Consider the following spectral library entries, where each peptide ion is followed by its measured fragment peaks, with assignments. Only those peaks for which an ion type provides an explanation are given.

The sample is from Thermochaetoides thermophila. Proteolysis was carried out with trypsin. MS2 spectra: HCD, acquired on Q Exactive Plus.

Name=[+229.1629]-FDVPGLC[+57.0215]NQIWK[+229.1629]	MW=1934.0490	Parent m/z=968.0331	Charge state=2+
# M/Z	RA	assignment
492.264	1.00	b2
1344.727	0.48	y9
591.333	0.46	b3
562.354	0.34	y2
230.170	0.27	whole tag
376.275	0.24	y1
675.438	0.11	y3
563.337	0.11	a3
959.520	0.11	prec-NH3++
1077.570	0.10	y6
858.491	0.10	b6
672.867	0.10	y9++
1260.624	0.10	b9
1443.797	0.09	y10
377.238	0.09	b1
745.408	0.07	b5
917.540	0.07	y5
670.297	0.06	int(PGLC[+57.0215]NQ)
1373.707	0.06	b10
1247.675	0.05	y8
803.497	0.05	y4
349.243	0.05	a1
959.025	0.05	prec-H2O++
830.499	0.04	a6
1132.562	0.04	b8
688.385	0.04	b4
1327.707	0.04	y9-NH3
1018.520	0.04	b7
542.238	0.03	int(PGLC[+57.0215]N)
1190.656	0.02	y7
1232.629	0.02	a9
How sure: secure, 99%